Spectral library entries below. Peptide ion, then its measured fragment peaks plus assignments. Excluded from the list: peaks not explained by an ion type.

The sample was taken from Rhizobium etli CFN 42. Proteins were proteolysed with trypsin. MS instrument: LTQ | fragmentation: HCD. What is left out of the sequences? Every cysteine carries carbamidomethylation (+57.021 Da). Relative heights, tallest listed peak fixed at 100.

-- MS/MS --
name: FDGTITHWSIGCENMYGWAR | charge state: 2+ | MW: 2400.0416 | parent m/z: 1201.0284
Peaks
110.072: 8.1 H immonium;
120.081: 2.5 F immonium;
159.093: 2.9 W immonium;
175.120: 21.7 y1;
239.115: 11.2 internal TH;
246.157: 8.0 y2;
296.153: 2.5 internal HW-CO;
324.147: 7.9 internal HW;
403.162: 12.1 b4-H2O;
421.174: 10.2 b4;
425.195: 5.8 internal THW;
489.261: 13.4 y4;
512.230: 3.2 internal THWS;
599.287: 2.6 b11-H2O(2+);
617.296: 3.3 b6-H2O;
652.325: 8.0 y5;
744.372: 18.6 a7;
754.354: 20.2 b7-H2O;
772.365: 24.7 b7;
783.371: 7.8 y6;
883.885: 20.0 y14(2+);
897.404: 12.5 y7;
930.454: 17.2 a8;
934.409: 12.4 y15(2+);
940.433: 10.1 b8-H2O;
958.445: 29.7 b8;
1026.450: 8.8 y8;
1027.462: 11.0 b9-H2O;
1045.478: 16.1 b9;
1069.984: 28.9 y18(2+);
1140.552: 11.4 b10-H2O;
1158.562: 7.1 b10;
1186.474: 9.2 y9;
1192.029: 17.7 prec-H2O(2+);
1215.584: 2.3 b11;
1226.469: 3.0 y10-NH3;
1243.504: 85.7 y10;
1356.587: 30.3 y11;
1426.594: 2.6 y12-NH3;
1443.620: 100.0 y12;
1618.701: 2.7 b14;
1629.699: 69.7 y13;
1749.747: 2.3 b15;
1766.775: 13.9 y14;
1867.804: 14.9 y15
ID confidence: 99%

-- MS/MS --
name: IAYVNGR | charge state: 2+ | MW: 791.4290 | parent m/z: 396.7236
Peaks
112.088: 9.7 R-NH3 immonium;
136.076: 100.0 Y immonium;
157.109: 5.7 y1-H2O;
157.134: 33.1 a2;
158.093: 16.9 y1-NH3;
175.120: 81.4 y1;
185.130: 18.3 b2;
232.142: 31.5 y2;
329.158: 9.5 y3-NH3;
346.185: 19.2 y3;
445.254: 29.0 y4;
591.291: 5.9 y5-NH3;
608.318: 89.6 y5;
679.356: 72.3 y6
ID confidence: 99%

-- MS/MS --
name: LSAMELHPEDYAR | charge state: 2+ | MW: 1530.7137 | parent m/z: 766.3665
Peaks
110.072: 8.5 H immonium;
175.120: 20.0 y1;
183.114: 6.7 b2-H2O;
246.157: 7.1 y2;
254.151: 12.3 b3-H2O;
332.129: 5.5 internal AME;
409.221: 20.7 y3;
419.162: 7.5 internal SAME;
444.205: 9.5 y7(2+);
514.236: 7.0 b5-H2O;
524.246: 6.3 y4;
532.244: 9.7 b5;
630.789: 5.3 y10(2+);
666.308: 8.1 y11(2+);
709.824: 9.1 y12(2+);
750.344: 100.0 y6;
754.395: 13.8 a7;
782.386: 12.7 b7;
887.396: 25.5 y7;
1000.488: 13.3 y8;
1123.509: 5.5 b10;
1129.527: 16.2 y9;
1260.570: 6.1 y10
ID confidence: 99%

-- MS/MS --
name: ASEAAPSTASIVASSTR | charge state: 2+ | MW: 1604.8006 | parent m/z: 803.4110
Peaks
131.082: 1.3 a2;
141.067: 1.6 b2-H2O;
143.082: 1.3 internal AA;
159.077: 3.8 b2;
175.120: 5.6 y1;
185.093: 1.8 internal PS;
199.072: 1.5 internal SE-H2O;
201.088: 2.5 internal EA;
217.083: 1.8 internal SE;
270.110: 8.5 b3-H2O;
288.120: 11.7 b3;
331.164: 1.6 a4;
341.147: 7.5 b4-H2O;
357.178: 1.6 internal APST;
359.158: 13.9 b4;
402.200: 4.0 a5;
412.185: 8.0 b5-H2O;
430.196: 5.6 b5;
450.233: 2.7 y4;
487.771: 1.3 y10-H2O(2+);
521.270: 5.2 y5;
588.817: 6.6 y12(2+);
620.339: 6.7 y6;
624.335: 1.2 y13(2+);
733.423: 2.6 y7;
820.456: 7.2 y8;
891.493: 5.8 y9;
992.540: 4.7 y10;
1079.574: 6.2 y11;
1158.621: 2.8 y12-H2O;
1176.627: 100.0 y12;
1247.665: 9.5 y13;
1318.701: 3.8 y14
ID confidence: 99%